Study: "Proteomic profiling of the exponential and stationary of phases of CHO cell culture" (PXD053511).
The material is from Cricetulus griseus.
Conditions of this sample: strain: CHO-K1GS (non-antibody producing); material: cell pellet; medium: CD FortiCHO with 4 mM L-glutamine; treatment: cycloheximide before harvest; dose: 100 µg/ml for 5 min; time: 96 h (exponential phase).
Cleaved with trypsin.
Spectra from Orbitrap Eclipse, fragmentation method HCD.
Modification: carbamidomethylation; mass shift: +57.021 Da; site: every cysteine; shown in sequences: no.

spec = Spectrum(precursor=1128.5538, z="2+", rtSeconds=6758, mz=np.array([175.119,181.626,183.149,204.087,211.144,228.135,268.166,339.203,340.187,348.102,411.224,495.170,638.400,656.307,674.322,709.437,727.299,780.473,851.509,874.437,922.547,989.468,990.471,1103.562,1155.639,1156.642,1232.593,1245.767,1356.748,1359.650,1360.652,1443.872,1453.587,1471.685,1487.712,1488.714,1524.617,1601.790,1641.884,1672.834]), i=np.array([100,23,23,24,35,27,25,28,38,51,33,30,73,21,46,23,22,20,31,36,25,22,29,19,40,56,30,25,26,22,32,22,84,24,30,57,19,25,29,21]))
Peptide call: MNPLEAIQQELDTVNAQADR
How sure: very likely, 90%
Other contenders: -
Mods: none | Elemental formula: C93H154N28O35S | Calculated monoisotopic mass: 2255.0852 Da | Error: +3.5 ppm | Intensity explained: 28% | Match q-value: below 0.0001 | Neutral mass: 2255.093 Da | Order not fixed by the main ion series: M1-A6, Q9-L11, T13-V14, N15-D19
Peaks accounted for:
175.119 y1
340.187 internal PLE
411.224 internal PLEA
656.307 b6
674.322 y6
874.437 y8
989.468 y9
1359.650 y12
1360.652 y12 M+1
1487.712 y13